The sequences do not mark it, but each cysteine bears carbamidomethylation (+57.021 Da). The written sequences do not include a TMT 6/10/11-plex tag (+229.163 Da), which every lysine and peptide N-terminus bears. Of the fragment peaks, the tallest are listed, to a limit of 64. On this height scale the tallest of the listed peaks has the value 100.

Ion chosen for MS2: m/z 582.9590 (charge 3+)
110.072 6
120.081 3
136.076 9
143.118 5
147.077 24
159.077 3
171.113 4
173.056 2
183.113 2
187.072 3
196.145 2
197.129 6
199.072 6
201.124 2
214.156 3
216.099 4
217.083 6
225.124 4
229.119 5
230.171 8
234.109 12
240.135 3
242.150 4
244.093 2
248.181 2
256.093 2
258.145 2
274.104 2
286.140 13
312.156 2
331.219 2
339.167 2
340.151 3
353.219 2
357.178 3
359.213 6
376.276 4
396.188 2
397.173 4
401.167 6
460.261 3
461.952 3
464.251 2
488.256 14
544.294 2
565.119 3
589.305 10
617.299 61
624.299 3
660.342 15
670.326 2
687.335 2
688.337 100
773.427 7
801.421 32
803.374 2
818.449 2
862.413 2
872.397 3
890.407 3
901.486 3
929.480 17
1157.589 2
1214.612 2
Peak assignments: b3 (617.299); b2 (488.256); a3 (589.305); whole tag (230.171); b1 (359.213); a2 (460.261); a1 (331.219)
Possible peptides:
- EQ[+0.9840]ERREQEQER, 90%
Modified residues: deamidation on Q2; Formula: C66[13C]4H116N23[15N]O28; Precursor error: +3.2 ppm; Share of listed intensity explained: 22%; Observed mass: 1745.855 Da; Order taken from the database: R4-R11

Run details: This sample is of Mus musculus origin. Experimental condition: strain: C57BL/6J; material: pancreatic islets.